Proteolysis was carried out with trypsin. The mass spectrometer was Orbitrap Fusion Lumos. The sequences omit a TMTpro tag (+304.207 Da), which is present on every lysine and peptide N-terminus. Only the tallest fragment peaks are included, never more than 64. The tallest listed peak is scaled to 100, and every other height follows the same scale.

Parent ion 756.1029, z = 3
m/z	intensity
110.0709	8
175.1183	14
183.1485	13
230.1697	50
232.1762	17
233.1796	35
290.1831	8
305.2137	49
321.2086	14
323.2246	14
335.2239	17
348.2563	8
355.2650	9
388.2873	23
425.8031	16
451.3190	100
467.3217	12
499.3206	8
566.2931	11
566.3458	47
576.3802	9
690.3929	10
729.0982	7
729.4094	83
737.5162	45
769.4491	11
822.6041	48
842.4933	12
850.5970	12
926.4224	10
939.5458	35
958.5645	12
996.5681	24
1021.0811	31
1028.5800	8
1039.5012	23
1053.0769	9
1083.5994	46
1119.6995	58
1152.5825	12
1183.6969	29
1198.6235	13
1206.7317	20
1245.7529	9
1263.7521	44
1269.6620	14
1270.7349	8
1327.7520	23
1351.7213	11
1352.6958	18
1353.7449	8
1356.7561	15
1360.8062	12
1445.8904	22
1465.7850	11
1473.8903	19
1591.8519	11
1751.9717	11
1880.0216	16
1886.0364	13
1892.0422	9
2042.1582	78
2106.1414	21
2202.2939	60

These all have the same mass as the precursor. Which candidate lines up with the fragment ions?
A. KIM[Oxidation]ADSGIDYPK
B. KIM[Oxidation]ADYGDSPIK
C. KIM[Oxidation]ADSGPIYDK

(C)

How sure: confident, 99%
Peaks accounted for: 451.3190 (y1), 566.3458 (y2), 729.4094 (y3), 842.4933 (y4), 939.5458 (y5), 996.5681 (y6), 1083.5994 (y7), 1198.6235 (y8), 1269.6620 (y9), 737.5162 (b1), 850.5970 (b2), 425.8031 (b2++), 499.3206 (b3++), 1183.6969 (b5), 1270.7349 (b6), 1327.7520 (b7), 769.4491 (b9++), 1352.6958 (y10-CH4SO), 1465.7850 (y11-CH4SO), 1119.6995 (b5-CH4SO), 1206.7317 (b6-CH4SO), 1263.7521 (b7-CH4SO), 1360.8062 (b8-CH4SO), 1473.8903 (b9-CH4SO), 1751.9717 (b11-CH4SO), 822.6041 (a2), 305.2137 (tag ion)